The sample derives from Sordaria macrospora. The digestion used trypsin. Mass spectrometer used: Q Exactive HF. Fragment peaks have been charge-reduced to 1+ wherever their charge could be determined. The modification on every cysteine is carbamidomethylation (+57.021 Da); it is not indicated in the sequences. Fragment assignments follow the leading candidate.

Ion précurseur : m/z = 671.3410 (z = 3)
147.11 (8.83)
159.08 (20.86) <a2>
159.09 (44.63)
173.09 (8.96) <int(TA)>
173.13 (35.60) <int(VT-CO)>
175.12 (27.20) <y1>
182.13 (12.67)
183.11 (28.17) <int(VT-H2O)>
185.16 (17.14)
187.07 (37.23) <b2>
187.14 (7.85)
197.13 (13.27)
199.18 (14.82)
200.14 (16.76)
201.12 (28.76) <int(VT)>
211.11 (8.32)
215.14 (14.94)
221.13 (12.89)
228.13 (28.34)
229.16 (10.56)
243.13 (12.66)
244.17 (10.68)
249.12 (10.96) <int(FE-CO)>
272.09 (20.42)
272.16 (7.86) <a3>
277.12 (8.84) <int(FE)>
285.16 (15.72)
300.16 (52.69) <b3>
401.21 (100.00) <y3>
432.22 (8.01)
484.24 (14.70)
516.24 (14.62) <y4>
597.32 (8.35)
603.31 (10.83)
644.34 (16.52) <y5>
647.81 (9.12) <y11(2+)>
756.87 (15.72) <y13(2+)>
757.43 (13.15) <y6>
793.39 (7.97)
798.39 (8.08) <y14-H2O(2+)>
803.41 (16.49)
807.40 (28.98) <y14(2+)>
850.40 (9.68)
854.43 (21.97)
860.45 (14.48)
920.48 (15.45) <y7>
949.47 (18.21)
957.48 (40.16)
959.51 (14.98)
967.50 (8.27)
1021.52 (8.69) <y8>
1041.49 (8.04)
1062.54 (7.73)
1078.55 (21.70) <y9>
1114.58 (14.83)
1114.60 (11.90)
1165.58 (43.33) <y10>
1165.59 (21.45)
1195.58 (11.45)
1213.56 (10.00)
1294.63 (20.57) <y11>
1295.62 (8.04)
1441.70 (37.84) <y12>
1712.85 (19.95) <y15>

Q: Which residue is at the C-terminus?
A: Arginine, written R.

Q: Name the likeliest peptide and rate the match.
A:
- DALVTAFESGTYLKDPER - 0.90

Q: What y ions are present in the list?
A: y1, y3, y4, y5, y6, y7, y8, y9, y10, y11, y12, y13, y14 and y15.

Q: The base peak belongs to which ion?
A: The ion y3 gives the peak at m/z 401.21; it corresponds to the last 3 residues (PER), charge 1+.

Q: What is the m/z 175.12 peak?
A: At m/z 175.12: y1, corresponding to the last residue (R), charge 1+.

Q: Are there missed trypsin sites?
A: 1 (after K14).